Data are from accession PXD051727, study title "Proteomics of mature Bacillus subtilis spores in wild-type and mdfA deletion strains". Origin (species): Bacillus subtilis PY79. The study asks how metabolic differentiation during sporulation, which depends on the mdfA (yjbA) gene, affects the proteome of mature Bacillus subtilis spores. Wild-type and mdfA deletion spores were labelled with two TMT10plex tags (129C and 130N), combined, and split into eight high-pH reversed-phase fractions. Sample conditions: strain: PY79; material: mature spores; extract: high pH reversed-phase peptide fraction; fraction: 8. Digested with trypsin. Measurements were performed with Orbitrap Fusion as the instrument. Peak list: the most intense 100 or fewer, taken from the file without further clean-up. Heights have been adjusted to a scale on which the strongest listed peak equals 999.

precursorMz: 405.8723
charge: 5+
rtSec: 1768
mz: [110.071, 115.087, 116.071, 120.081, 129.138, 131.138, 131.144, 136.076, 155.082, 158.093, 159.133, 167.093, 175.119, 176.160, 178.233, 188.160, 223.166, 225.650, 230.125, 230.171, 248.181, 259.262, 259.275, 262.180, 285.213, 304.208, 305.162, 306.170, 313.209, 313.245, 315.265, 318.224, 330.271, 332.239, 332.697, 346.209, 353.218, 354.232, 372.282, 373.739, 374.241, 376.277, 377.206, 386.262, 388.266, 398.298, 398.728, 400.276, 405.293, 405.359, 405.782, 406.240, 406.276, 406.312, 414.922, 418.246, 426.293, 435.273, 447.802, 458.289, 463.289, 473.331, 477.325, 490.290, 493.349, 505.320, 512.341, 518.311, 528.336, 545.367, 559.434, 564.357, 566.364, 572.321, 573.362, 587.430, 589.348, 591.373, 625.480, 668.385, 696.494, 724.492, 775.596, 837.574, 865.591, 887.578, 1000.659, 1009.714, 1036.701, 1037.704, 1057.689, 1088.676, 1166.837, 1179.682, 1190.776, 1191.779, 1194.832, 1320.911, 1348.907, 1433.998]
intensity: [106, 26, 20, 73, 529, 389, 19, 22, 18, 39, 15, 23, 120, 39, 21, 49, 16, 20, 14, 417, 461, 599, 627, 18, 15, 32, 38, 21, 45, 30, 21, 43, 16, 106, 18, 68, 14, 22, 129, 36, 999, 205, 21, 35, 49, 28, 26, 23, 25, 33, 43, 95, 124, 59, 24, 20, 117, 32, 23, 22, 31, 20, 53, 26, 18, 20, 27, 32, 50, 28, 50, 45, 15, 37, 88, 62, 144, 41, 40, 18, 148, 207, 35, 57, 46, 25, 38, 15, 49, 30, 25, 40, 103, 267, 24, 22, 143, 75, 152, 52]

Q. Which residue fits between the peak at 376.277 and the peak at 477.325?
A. Gap: 101.048 | Match: threonine (T) | Residue mass: 101.048

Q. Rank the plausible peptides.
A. {"(tmt)-K(tmt)HIK(tmt)PGISTK(tmt)": 0.99}

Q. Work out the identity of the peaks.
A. 129.138 reporter, 230.171 whole tag, 131.138 reporter, 724.492 b2, 376.277 y1, 1348.907 b6, 696.494 a2, 1194.832 b4, 110.071 imm. H, 1166.837 a4, 1320.911 a6, 587.430 b1, 837.574 b3, 477.325 y2, 559.434 a1, 564.357 y3, 354.232 b2-NH3 2+, 131.144 reporter

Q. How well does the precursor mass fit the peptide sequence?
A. Calculated m/z: 405.8729; error: -1.5 ppm.

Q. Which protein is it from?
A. Methionine aminopeptidase 1 (map, P19994), residues 29 to 38.

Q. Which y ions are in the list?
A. y1, y2 and y3.